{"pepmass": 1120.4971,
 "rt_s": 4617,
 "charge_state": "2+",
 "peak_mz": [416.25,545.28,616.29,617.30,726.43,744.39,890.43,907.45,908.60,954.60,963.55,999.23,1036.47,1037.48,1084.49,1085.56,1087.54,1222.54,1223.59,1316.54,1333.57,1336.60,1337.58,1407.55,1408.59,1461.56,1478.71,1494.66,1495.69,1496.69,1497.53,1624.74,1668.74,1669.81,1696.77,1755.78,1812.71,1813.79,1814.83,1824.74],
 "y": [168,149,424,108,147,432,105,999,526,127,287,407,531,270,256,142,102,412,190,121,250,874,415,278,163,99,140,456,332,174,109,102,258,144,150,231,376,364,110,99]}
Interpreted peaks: 416.25 [y3]; 545.28 [y4]; 616.29 [y5]; 617.30 [y5 iso1]; 726.43 [y6-18]; 744.39 [y6]; 890.43 [y7-17]; 907.45 [y7]; 908.60 [y7 iso1]; 954.60 [y17-18^2]; 963.55 [y17^2]; 999.23 [y18^2]; 1036.47 [y8]; 1037.48 [y8 iso1]; 1222.54 [y10]; 1223.59 [y10 iso1]; 1316.54 [b13-17]; 1333.57 [b13]; 1336.60 [y11]; 1337.58 [y11 iso1]; 1407.55 [y12]; 1408.59 [y12 iso1]; 1478.71 [b14-18]; 1494.66 [y13]; 1495.69 [y13 iso1]; 1624.74 [b15]; 1668.74 [y14]; 1669.81 [y14 iso1]; 1755.78 [y15]; 1812.71 [y16]; 1813.79 [y16 iso1]; 1824.74 [b17]
First choice: DQALGSC[+71.0371]SANDAEYQAELQR - 0.90
Modified residues: propionamide on C7
Chemical formula: C90H142N28O37S
Calculated monoisotopic mass: 2238.9811 Da
Bonds covered: 15 of 19
Protein match: GTD-binding domain-containing protein (At2g24140, A0A1P8AZT2)
Species: Arabidopsis thaliana
Precursor neutral mass: 2238.980 Da
Stretches of unproven order: D1-Q2, D11-A12, L18-R20

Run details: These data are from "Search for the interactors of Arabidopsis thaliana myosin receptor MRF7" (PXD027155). Organism: Arabidopsis thaliana. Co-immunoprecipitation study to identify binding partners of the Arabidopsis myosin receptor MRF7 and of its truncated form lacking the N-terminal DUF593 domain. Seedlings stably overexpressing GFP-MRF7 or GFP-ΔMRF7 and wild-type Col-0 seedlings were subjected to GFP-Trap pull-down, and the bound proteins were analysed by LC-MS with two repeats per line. Sample conditions: strain: Col-0; material: whole seedlings; genotype: overexpression of GFP-MRF7; treatment: GFP-Trap pull-down; time: 2 weeks; medium: half-strength MS agar; extract: GFP-Trap co-immunoprecipitate, in-gel trypsin digest. Protein cleavage by trypsin. Tandem mass spectra were obtained on LTQ Orbitrap Velos by means of CID fragmentation. MS2 resolution: low (0.5 m/z tolerance).